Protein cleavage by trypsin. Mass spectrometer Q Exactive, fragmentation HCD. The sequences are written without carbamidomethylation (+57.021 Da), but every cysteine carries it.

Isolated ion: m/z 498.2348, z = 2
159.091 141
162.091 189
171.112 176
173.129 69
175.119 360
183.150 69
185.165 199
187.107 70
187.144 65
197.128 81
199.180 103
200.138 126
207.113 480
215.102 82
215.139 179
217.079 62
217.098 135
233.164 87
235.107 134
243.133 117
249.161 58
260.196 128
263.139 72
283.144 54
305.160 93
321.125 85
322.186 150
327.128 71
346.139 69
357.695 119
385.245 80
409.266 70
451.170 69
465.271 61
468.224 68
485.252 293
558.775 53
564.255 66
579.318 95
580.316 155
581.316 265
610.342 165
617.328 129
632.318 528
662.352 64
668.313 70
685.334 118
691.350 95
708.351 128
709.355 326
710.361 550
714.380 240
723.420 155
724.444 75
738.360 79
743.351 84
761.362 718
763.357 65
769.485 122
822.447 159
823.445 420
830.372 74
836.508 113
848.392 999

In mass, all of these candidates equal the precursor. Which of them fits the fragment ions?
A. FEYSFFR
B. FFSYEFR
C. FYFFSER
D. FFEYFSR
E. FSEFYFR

E (FSEFYFR).

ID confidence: 0.99
Peak assignments:
  175.12 y1
  207.11 a2
  217.10 b2-H2O
  235.11 b2
  305.16 y2-NH3
  322.19 y2
  346.14 b3-H2O
  468.22 y3-NH3
  485.25 y3
  632.32 y4
  743.35 y5-H2O
  761.36 y5
  848.39 y6